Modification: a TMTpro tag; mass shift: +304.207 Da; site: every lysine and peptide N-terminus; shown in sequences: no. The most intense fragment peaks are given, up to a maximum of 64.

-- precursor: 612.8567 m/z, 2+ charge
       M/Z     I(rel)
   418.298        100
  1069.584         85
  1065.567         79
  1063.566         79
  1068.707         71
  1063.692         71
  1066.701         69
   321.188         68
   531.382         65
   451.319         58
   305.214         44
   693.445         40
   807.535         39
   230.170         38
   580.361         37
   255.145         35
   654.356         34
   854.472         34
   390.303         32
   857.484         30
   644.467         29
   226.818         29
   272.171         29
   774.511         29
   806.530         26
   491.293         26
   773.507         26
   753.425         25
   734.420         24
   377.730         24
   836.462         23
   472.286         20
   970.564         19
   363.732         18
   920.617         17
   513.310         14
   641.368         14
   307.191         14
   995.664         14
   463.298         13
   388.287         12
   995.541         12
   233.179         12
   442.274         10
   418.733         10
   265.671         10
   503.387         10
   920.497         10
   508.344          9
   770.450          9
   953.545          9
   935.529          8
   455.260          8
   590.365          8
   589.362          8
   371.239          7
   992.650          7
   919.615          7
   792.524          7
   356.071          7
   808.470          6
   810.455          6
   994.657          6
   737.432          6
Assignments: 255.145 is y2-NH3 | 272.171 is y2 | 305.214 is intact tag | 371.239 is y3 | 455.260 is y4-NH3 | 463.298 is a1 | 472.286 is y4 | 491.293 is b1 | 654.356 is b2 | 734.420 is y6 | 753.425 is b3 | 836.462 is b4-H2O | 854.472 is b4 | 935.529 is b5-H2O | 953.545 is b5
Match: WYVTVPR
Chance of being right: 99%
Not ruled out: -
Cleavages seen: 5 of 6; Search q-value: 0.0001; Protein: Predicted exonuclease of the beta-lactamase family (Bd2036, Q6MLH4); Position in protein: 439-445; Organism: Bdellovibrio bacteriovorus; Neutral mass: 1223.699 Da

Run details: The sample is from Bdellovibrio bacteriovorus HD100. Proteolysis: trypsin. Analysis was carried out on Orbitrap Fusion Lumos.